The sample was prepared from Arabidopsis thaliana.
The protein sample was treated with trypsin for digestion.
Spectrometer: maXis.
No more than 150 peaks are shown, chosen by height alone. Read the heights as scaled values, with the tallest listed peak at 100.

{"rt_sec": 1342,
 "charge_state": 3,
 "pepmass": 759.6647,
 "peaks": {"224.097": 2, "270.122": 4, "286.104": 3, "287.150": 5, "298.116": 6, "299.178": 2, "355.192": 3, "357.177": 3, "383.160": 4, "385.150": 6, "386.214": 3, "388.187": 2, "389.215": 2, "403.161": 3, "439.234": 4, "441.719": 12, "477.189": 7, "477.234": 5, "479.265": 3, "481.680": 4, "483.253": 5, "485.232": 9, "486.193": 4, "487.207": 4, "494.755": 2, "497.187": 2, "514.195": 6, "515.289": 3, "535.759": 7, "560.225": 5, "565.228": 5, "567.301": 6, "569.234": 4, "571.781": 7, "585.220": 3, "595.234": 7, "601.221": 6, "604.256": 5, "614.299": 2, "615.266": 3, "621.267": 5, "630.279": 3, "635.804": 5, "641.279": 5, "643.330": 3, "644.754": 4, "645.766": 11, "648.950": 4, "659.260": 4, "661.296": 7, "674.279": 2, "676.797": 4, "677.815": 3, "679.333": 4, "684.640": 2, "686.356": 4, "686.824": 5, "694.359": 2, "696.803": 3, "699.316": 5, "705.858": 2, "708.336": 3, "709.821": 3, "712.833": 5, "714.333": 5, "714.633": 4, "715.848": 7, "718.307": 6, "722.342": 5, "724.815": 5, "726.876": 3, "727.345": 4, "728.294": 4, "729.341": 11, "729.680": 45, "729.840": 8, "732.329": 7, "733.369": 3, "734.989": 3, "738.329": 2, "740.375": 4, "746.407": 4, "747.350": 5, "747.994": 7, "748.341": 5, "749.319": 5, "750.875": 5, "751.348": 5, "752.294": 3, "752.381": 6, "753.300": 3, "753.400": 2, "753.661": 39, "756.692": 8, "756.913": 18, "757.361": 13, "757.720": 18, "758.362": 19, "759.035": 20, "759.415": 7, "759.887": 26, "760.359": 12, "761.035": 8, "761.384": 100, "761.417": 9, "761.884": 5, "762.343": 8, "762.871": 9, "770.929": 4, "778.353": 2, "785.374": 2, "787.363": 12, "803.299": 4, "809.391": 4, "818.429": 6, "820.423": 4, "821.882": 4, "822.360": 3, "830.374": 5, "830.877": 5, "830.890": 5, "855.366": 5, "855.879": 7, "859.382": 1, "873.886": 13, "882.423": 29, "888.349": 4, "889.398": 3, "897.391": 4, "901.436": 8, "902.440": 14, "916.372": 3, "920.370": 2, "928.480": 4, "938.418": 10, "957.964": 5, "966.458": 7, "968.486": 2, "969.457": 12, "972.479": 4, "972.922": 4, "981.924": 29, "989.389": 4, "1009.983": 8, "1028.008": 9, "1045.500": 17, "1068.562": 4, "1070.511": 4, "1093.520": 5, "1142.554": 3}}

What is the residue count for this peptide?
Peptide length = 21 residues.

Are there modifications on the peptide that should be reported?
Yes. To report: oxidation on M16.

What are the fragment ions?
mz,ion
287.150,a2
298.116,b2-NH3
357.177,internal-ATSP
385.150,b3-NH3
403.161,internal-WSE
441.719,y8²⁺
485.232,y9²⁺
514.195,b4-NH3
535.759,y10²⁺
567.301,y5
601.221,b5-NH3
635.804,y12²⁺
677.815,y13-NH3²⁺
714.333,y6
738.329,precursor-CH4SO³⁺
753.661,precursor-H2O³⁺
778.353,y15-NH3²⁺
785.374,y7
818.429,y8-CH4SO
830.374,y16²⁺
830.877,y16²⁺ isotope
873.886,y17²⁺
882.423,y8
888.349,b8-H2O
938.418,y18²⁺
969.457,y9
972.922,y19-H2O²⁺
981.924,y19²⁺
989.389,b9-H2O
1070.511,y10

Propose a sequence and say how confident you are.
QWSESSNSTEATSPAM(ox)SPAHR
Chance of being right: 0.99

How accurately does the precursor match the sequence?
Taking 759.6661 as the calculated m/z, the error equals -1.8 ppm.

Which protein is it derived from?
Coiled-coil domain-containing protein SCD2 (SCD2, Q8RWD5), residues 14 to 34 (not unique: other genes encoding it, 2).